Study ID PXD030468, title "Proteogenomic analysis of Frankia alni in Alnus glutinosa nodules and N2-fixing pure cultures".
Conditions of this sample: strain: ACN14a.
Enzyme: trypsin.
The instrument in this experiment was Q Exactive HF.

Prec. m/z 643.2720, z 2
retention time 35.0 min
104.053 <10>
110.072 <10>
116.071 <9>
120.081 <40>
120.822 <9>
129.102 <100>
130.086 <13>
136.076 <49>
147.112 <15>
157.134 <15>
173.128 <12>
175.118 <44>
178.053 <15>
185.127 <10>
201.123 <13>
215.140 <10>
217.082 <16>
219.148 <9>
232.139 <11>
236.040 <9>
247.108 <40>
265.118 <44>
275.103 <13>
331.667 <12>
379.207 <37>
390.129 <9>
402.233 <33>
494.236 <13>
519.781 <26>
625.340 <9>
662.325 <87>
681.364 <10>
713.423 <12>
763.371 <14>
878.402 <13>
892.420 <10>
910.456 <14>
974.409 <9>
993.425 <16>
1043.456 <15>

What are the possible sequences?
EYDDTPADFGR
Estimated probability: 99%
Not ruled out: none close

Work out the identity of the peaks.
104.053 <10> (?)
110.072 <10> (?)
116.071 <9> (?)
120.081 <40> (imm. F)
120.822 <9> (?)
129.102 <100> (?)
130.086 <13> (?)
136.076 <49> (imm. Y)
147.112 <15> (?)
157.134 <15> (?)
173.128 <12> (?)
175.118 <44> (y1)
178.053 <15> (?)
185.127 <10> (?)
201.123 <13> (?)
215.140 <10> (?)
217.082 <16> (internal DT)
219.148 <9> (?)
232.139 <11> (y2)
236.040 <9> (?)
247.108 <40> (?)
265.118 <44> (a2)
275.103 <13> (b2-H2O)
331.667 <12> (y6^2)
379.207 <37> (y3)
390.129 <9> (b3-H2O)
402.233 <33> (?)
494.236 <13> (y4)
519.781 <26> (?)
625.340 <9> (?)
662.325 <87> (y6)
681.364 <10> (?)
713.423 <12> (?)
763.371 <14> (y7)
878.402 <13> (y8)
892.420 <10> (?)
910.456 <14> (?)
974.409 <9> (?)
993.425 <16> (y9)
1043.456 <15> (?)

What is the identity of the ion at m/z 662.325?
The signal at m/z 662.325 is annotated y6: the last 6 residues (PADFGR), charge 1+.

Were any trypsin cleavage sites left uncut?
There are none.

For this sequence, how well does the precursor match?
+2.8 ppm, based on a calculated m/z of 643.2702.